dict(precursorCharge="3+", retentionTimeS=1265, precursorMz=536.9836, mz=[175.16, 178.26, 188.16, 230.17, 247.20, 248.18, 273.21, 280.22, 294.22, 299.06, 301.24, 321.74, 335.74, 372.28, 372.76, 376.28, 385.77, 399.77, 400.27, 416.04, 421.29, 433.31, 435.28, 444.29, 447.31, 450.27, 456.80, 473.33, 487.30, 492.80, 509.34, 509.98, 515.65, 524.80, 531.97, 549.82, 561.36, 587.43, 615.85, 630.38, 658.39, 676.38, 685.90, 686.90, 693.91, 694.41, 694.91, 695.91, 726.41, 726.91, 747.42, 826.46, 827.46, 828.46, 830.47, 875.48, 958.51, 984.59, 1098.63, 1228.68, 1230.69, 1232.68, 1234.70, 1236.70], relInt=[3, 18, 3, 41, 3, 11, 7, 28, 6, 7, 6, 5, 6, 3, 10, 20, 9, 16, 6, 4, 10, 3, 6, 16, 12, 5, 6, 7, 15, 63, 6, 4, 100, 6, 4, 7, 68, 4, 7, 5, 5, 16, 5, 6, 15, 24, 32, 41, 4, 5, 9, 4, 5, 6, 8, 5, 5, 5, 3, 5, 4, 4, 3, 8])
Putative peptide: [+229.1629]-K[+229.1629]M[+15.9949]EANNAK[+229.1629]
Probability: 95%
Molecular formula: C60[13C]12H124N15[15N]3O20S; Calculated monoisotopic mass: 1607.9274 Da; Mass error: +1.0 ppm; Share of listed intensity explained: 35%; Cleavages seen: 5 of 7; From protein: 60S ribosomal protein L29 (I79_000881, G3GTA5); Protein positions: 27-34; Protein's organism: Cricetulus griseus; Neutral mass: 1607.929 Da; Order not fixed by the main ion series: E3-N5
Annotated peaks: tag ion (230.17), b1 2+ (294.22), y1 (376.28), y2 (447.31), parent-CH4SO 3+ (515.65), b5 2+ (524.80), y3 (561.36), b1 (587.43), y6 (875.48), y7-CH4SO (958.51), b5-CH4SO (984.59), b6-CH4SO (1098.63)

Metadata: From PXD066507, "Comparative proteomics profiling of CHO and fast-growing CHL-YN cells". Sample from Cricetulus griseus. Digestion: trypsin. MS instrument: Orbitrap Fusion Lumos | fragmentation: HCD.